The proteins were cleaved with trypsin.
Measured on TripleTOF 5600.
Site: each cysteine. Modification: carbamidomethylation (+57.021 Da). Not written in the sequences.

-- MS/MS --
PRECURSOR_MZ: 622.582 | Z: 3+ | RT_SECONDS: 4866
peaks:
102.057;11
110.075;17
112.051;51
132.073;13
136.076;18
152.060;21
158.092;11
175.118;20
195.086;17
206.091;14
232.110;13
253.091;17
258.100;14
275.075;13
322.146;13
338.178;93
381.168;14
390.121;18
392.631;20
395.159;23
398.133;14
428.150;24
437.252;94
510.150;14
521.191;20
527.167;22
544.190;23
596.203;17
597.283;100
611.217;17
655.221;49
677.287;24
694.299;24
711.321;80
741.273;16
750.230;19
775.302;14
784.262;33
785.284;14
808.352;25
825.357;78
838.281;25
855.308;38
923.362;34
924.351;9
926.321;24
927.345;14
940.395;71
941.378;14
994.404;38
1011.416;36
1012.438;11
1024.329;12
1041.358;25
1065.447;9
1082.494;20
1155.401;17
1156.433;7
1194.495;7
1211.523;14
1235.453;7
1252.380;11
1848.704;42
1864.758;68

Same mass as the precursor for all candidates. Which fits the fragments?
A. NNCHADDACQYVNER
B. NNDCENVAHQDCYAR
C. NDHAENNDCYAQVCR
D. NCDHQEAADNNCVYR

Answer: D (NCDHQEAADNNCVYR).

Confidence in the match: 99%
Peaks accounted for: 136.076 = immonium Y; 158.092 = y1-NH3+; 175.118 = y1+; 253.091 = internal DH; 275.075 = b2+; 338.178 = y2+; 392.631 = b6++; 428.150 = b7++; 437.252 = y3+; 510.150 = b4-NH3+; 521.191 = b9++; 527.167 = b4+; 597.283 = y4+; 655.221 = b5+; 694.299 = y5-NH3+; 711.321 = y5+; 784.262 = b6+; 808.352 = y6-NH3+; 825.357 = y6+; 838.281 = b7-NH3+; 855.308 = b7+; 923.362 = y7-NH3+; 926.321 = b8+; 940.395 = y7+; 994.404 = y8-NH3+; 1011.416 = y8+; 1024.329 = b9-NH3+; 1041.358 = b9+; 1065.447 = y9-NH3+; 1155.401 = b10+; 1194.495 = y10-NH3+; 1211.523 = y10+